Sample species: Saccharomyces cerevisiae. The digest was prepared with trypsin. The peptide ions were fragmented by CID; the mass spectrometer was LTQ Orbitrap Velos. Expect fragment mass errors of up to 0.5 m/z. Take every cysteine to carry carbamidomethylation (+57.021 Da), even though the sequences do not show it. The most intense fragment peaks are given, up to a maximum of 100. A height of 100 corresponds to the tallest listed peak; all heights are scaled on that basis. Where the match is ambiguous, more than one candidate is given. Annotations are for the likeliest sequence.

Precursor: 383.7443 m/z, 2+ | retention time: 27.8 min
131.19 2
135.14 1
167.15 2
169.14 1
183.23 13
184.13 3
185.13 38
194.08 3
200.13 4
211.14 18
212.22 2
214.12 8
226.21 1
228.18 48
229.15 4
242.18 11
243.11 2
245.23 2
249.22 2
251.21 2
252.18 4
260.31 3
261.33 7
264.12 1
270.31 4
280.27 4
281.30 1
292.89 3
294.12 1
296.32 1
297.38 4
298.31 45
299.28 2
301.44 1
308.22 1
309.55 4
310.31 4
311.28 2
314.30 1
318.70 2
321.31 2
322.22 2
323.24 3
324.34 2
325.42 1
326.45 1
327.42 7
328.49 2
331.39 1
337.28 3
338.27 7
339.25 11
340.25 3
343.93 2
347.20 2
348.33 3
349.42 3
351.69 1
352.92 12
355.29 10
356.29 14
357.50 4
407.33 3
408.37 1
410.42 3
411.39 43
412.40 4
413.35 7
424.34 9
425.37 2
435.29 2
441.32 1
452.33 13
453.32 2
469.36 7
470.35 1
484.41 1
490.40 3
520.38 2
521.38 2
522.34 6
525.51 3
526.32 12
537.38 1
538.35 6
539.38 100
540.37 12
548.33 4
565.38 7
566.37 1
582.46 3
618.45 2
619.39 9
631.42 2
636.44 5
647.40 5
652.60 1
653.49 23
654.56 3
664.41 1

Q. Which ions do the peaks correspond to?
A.
185.13,y1+
298.31,y2+
411.39,y3+
525.51,y4+
242.18,b3+
356.29,b4+
469.36,b5+
582.46,b6+
167.15,y1-H2O+
280.27,y2-H2O+
338.27,b4-H2O+
339.25,b4-NH3+
452.33,b5-NH3+
565.38,b6-NH3+
214.12,a3+
412.40,y3+ iso1
453.32,b5-NH3+ iso1
470.35,b5+ iso1
566.37,b6-NH3+ iso1

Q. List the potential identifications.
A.
1. VAANLLR(+10), probability 90%